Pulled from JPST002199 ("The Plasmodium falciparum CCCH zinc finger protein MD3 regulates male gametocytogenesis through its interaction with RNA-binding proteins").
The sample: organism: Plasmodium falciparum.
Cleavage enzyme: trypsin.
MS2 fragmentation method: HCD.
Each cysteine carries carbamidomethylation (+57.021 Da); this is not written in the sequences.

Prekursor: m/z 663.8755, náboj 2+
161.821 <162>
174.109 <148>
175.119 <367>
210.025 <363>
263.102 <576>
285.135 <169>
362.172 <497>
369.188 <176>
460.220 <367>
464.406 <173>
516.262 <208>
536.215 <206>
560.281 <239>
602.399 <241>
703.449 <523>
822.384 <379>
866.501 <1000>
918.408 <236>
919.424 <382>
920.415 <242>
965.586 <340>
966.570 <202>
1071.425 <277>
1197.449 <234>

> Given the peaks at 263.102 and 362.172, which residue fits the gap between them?
A gap of 99.070 fits valine (V), residue mass 99.068.

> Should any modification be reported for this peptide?
No.

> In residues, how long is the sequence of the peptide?
Peptide length = 11 residues.

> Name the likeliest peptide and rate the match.
  FDVVYTSVLKR: secure, 99%

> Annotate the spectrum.
866.501: y(7)
263.102: b(2)
703.449: y(6)
362.172: b(3)
175.119: y(1)
965.586: y(8)
602.399: y(5)